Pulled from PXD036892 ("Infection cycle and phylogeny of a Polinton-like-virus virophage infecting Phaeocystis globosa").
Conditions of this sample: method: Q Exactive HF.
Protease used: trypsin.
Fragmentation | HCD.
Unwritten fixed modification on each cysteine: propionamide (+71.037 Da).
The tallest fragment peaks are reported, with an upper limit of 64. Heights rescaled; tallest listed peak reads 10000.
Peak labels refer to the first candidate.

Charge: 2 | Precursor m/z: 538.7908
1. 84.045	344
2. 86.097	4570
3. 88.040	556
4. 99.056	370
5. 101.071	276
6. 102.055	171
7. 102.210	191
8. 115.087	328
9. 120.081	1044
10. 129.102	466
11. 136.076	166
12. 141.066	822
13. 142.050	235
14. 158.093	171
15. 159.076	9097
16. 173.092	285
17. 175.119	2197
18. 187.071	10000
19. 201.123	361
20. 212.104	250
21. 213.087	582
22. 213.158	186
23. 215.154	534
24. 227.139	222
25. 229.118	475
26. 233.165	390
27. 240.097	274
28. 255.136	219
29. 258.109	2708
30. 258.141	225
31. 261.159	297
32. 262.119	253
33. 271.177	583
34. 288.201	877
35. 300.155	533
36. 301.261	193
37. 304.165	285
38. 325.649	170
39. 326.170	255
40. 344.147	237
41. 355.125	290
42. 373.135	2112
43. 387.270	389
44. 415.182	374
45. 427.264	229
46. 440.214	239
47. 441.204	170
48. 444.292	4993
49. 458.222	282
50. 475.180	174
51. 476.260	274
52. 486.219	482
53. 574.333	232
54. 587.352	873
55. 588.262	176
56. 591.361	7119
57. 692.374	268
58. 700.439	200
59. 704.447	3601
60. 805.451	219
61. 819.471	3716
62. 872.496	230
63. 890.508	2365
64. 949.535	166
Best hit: no peptide assigned